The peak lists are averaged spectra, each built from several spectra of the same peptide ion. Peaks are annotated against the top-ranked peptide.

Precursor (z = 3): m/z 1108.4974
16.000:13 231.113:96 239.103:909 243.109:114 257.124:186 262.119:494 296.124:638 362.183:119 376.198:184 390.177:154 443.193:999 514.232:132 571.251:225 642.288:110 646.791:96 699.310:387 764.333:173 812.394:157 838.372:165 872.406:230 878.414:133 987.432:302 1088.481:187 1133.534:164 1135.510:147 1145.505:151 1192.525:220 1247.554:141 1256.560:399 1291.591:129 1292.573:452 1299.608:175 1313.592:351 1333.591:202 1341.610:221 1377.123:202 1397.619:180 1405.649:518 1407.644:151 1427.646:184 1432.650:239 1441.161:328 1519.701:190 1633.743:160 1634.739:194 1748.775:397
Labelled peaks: y2 = 239.10, y3 = 296.12, y4 = 443.19, y5 = 514.23, y6 = 571.25, y7 = 642.29, y8 = 699.31, y9 = 812.39, b7 = 872.41, b8 = 987.43, b9 = 1088.48, b10 = 1145.51, b11 = 1292.57, b11^2 = 646.79, b12 = 1405.65, b13 = 1519.70, b14 = 1633.74, b15 = 1748.78, b20^2 = 1135.51, b21^2 = 1192.53, b22^2 = 1256.56, b24^2 = 1341.61, b25^2 = 1377.12, b27^2 = 1441.16, b22-18^2 = 1247.55, b27-17^2 = 1432.65, internal NQ = 243.11, internal GAGA = 257.12, internal FGG = 262.12, b14 M+1 = 1634.74
ID: LGWSQYHDTGFINNN[+0.9840]GPTHENQLGAGAFGGY
Probability correct: 0.85
Competing matches: LGWSQYHDTGFINN[+0.9840]NGPTHENQLGAGAFGGY (prob. 0.10)
The site of the modification is ambiguous.
PTMs: deamidation on N15
Calculated mass: 3322.4704 Da
Bond coverage: 19 of 30
Protein: Outer membrane protein A (ompA, P0A910)
Species: Escherichia coli

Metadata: Sample organism: Escherichia coli. Tandem mass spectra were obtained by HCD.